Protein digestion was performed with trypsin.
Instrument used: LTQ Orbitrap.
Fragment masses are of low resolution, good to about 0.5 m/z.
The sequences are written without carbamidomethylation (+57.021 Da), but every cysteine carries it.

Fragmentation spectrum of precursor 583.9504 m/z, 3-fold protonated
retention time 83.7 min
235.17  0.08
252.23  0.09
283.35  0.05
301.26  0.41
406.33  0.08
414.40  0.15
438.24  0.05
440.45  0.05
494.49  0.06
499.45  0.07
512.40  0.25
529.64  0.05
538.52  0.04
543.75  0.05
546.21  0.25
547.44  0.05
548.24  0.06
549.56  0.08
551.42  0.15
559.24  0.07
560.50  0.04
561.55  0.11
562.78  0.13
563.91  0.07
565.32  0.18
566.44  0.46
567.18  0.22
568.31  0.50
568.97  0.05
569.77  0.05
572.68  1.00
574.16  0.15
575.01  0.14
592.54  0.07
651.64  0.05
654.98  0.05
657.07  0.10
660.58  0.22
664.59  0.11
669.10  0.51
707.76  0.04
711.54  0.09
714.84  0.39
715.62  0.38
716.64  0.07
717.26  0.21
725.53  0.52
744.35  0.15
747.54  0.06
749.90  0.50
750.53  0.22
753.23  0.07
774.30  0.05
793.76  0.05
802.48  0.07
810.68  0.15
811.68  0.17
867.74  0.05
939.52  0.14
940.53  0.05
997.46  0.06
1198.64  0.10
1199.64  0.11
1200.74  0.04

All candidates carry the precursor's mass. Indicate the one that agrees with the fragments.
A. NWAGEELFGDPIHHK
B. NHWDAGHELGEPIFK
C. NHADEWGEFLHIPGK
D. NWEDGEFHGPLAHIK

C, peptide NHADEWGEFLHIPGK.

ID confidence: near certain
Peak assignments:
725.53: b(12)(2+)
669.10: b(11)(2+)
749.90: y(13)(2+)
301.26: y(3)
714.84: y(12)(2+)
546.21: y(14)(3+)
811.68: y(7)
414.40: y(4)
551.42: y(5)
939.52: b(8)
664.59: y(6)
1199.64: b(10)
657.07: y(11)(2+)
252.23: b(2)
235.17: b(2)-NH3
592.54: y(10)(2+)
499.45: y(9)(2+)
802.48: b(14)(2+)
438.24: b(4)
283.35: y(3)-H2O
543.75: b(9)(2+)
1200.74: b(10) 13C